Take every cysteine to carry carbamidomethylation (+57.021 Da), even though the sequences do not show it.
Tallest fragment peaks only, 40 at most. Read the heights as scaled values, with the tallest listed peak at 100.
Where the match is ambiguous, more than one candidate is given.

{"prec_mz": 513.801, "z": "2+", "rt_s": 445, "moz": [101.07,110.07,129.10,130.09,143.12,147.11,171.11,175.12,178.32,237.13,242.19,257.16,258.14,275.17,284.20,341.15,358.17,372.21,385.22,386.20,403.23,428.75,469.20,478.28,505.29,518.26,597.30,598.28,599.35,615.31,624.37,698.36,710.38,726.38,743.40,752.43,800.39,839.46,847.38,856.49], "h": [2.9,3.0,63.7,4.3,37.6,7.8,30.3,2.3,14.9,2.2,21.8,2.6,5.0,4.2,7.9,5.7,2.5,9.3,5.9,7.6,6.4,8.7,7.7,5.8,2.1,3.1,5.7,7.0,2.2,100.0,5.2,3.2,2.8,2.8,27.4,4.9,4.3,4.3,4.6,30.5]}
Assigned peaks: {"147.11": "y1 +K", "275.17": "y2 +Q", "403.23": "y3 +Q", "518.26": "y4 +D", "615.31": "y5 +P", "743.40": "y6 +K", "372.21": "y6(2+)", "856.49": "y7 +L", "428.75": "y7(2+)", "171.11": "b2 +GL", "284.20": "b3 +L", "624.37": "b6 +KPD", "752.43": "b7 +Q", "129.10": "y1-18", "130.09": "y1-17", "257.16": "y2-18", "258.14": "y2-17", "385.22": "y3-18", "386.20": "y3-17", "597.30": "y5-18", "598.28": "y5-17", "726.38": "y6-17", "839.46": "y7-17", "143.12": "a2", "505.29": "parent-17(2+)", "242.19": "int LK", "341.15": "int PDQ", "469.20": "int PDQQ", "101.07": "imm Q"}
Likeliest peptide: GLLKPDQQK (prob. 70%); alternatively AVLKPDQQK (prob. 20%)
Neutral mass: 1025.587 Da

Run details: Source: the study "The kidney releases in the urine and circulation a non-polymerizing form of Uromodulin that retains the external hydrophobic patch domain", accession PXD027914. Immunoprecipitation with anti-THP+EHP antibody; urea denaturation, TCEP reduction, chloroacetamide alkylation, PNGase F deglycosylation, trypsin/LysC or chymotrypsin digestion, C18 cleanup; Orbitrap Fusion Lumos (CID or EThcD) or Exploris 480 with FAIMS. The peptides come from proteins digested with trypsin. The fragmentation method was HCD.